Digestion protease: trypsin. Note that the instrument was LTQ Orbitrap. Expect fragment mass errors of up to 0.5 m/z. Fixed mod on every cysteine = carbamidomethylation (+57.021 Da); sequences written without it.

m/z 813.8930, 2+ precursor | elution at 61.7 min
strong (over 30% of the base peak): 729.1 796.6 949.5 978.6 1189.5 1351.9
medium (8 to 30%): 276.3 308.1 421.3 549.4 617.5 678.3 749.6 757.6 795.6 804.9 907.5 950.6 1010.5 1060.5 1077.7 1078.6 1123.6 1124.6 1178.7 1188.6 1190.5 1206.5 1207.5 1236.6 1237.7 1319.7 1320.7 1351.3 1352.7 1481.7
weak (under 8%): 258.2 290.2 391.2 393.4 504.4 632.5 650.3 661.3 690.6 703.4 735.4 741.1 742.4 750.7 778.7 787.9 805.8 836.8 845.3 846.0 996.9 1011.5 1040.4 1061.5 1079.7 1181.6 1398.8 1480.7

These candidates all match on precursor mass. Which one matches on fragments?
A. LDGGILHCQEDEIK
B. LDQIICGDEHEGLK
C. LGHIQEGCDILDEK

Candidate C, LGHIQEGCDILDEK. Matches among the b and y ions: 6 for A, 5 for B and 21 for C.

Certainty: almost certain, 99%
Assignments: 276.3 y2, 391.2 y3, 504.4 y4, 617.5 y5, 949.5 y8, 1078.6 y9, 1206.5 y10, 1319.7 y11, 729.1 y12++, 757.6 y13++, 308.1 b3, 421.3 b4, 549.4 b5, 678.3 b6, 735.4 b7, 1010.5 b9, 1123.6 b10, 1236.6 b11, 1351.9 b12, 1480.7 b13, 258.2 y2-H2O, 1060.5 y9-H2O, 1188.6 y10-H2O, 1189.5 y10-NH3, 290.2 b3-H2O, 661.3 b6-NH3, 393.4 a4, 650.3 a6, 804.9 p-H2O++, 950.6 y8 isotope, 1011.5 b9 isotope, 1079.7 y9 isotope, 1124.6 b10 isotope, 1190.5 y10-NH3 isotope, 1207.5 y10 isotope, 1237.7 b11 isotope, 1320.7 y11 isotope, 1352.7 b12 isotope